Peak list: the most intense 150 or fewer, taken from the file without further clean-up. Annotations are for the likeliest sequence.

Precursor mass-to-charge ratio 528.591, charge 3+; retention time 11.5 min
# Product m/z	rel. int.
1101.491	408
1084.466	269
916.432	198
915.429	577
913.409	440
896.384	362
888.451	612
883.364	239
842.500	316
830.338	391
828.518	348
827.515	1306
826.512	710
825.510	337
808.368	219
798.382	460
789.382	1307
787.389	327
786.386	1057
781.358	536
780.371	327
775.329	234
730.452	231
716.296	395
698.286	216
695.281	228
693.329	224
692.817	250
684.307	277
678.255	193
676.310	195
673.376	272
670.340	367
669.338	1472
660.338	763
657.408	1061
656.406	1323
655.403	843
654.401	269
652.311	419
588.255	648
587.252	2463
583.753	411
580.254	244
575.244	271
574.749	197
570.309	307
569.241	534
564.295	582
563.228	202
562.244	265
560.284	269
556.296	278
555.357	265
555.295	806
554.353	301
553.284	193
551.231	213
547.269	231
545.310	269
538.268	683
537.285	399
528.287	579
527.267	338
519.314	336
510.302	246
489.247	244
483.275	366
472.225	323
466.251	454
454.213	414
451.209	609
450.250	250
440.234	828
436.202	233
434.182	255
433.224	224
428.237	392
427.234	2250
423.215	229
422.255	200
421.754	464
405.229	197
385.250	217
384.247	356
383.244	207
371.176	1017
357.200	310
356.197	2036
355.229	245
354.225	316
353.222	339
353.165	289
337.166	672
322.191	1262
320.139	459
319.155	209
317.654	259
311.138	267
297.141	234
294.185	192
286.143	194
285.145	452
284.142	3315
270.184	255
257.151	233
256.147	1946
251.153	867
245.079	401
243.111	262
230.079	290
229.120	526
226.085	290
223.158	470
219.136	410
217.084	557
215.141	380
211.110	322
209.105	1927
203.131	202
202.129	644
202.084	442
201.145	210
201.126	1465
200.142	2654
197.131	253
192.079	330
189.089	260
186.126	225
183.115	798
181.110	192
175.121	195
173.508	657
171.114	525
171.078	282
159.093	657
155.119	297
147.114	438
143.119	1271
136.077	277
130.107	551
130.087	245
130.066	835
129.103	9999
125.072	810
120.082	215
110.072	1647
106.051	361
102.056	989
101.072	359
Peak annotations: 106.051 [y1 +S], 219.136 [y2 +I], 356.197 [y3 +H], 427.234 [y4 +A], 555.295 [y5 +Q], 669.338 [y6 +N], 798.382 [y7 +E], 913.409 [y8 +D], 1101.491 [y10 +ST], 692.817 [y12^2 +PW], 200.142 [b2 +AK], 483.275 [b4 +PW], 570.309 [b5 +S], 786.386 [b7 +TD], 915.429 [b8 +E], 201.126 [y2-H2O], 537.285 [y5-H2O], 538.268 [y5-NH3], 652.311 [y6-NH3], 780.371 [y7-H2O], 781.358 [y7-NH3], 896.384 [y8-NH3], 1084.466 [y10-NH3], 684.307 [y12-NH3^2], 183.115 [b2-NH3], 466.251 [b4-NH3], 553.284 [b5-NH3], 322.191 [internal-AHI], 337.166 [internal-QAH], 353.165 [internal-PWS-H2O], 371.176 [internal-PWS], 450.250 [internal-QAHI], 451.209 [internal-NQAH], 472.225 [internal-PWST], 587.252 [internal-PWSTD], 716.296 [internal-PWSTDE], 101.072 [imm. Q], 102.056 [imm. E], 110.072 [imm. H], 159.093 [imm. W], 201.145 [b2 M+1], 357.200 [y3 M+1], 428.237 [y4 M+1], 556.296 [y5 M+1], 588.255 [internal-PWSTD M+1], 670.340 [y6 M+1], 787.389 [b7 M+1], 916.432 [b8 M+1]
Top hit: AKPWSTDENQAHIS - 99%
Modifications: none
Molecular formula: C68H102N20O24
Monoisotopic mass: 1582.7376 Da
Cleavages seen: 11 of 13
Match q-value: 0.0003
Organism: Saccharomyces cerevisiae
Measured neutral mass: 1582.751 Da
Stretches of unproven order: A1-K2, P3-W4

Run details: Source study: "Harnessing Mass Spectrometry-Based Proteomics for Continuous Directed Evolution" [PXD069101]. Source organism: Saccharomyces cerevisiae. Recorded for this sample: method: nano C18 LC, Orbitrap Fusion DDA, label-free. Proteolysis was carried out with trypsin. Acquired with HCD fragmentation.